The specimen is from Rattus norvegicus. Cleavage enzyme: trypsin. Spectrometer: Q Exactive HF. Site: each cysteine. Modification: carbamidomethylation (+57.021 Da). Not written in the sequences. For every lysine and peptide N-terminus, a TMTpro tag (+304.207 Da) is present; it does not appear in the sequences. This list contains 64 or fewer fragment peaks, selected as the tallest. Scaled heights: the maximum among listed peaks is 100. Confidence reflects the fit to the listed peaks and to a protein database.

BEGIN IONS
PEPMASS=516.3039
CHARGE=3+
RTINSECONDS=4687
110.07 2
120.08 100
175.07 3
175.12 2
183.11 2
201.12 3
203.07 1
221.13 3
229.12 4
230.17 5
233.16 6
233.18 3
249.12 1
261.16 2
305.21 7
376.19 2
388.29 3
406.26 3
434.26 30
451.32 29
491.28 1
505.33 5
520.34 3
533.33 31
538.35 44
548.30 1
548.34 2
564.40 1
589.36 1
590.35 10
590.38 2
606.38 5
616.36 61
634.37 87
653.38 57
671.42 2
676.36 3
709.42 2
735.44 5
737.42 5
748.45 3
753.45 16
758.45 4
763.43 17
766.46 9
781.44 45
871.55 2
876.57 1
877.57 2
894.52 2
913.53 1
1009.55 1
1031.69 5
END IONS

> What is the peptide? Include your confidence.
EVTFLDSK
Est. probability: 0.99
Other candidates: none

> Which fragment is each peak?
* 120.08 = immonium F
* 175.07 = DS-CO internal
* 183.11 = VT-H2O internal
* 201.12 = VT internal
* 203.07 = DS internal
* 221.13 = TF-CO internal
* 229.12 = LD internal
* 233.16 = FL-CO internal
* 249.12 = TF internal
* 261.16 = FL internal
* 305.21 = whole tag
* 376.19 = FLD internal
* 406.26 = a1
* 434.26 = b1
* 451.32 = y1
* 505.33 = a2
* 520.34 = y2-H2O
* 533.33 = b2
* 538.35 = y2
* 606.38 = a3
* 616.36 = b3-H2O
* 634.37 = b3
* 653.38 = y3
* 748.45 = y4-H2O
* 753.45 = a4
* 763.43 = b4-H2O
* 766.46 = y4
* 781.44 = b4
* 894.52 = b5
* 913.53 = y5
* 1009.55 = b6

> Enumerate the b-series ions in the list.
b1, b2, b3, b4, b5 and b6.

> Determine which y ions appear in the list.
y1, y2, y3, y4 and y5.

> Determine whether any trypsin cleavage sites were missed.
Missed sites: 0.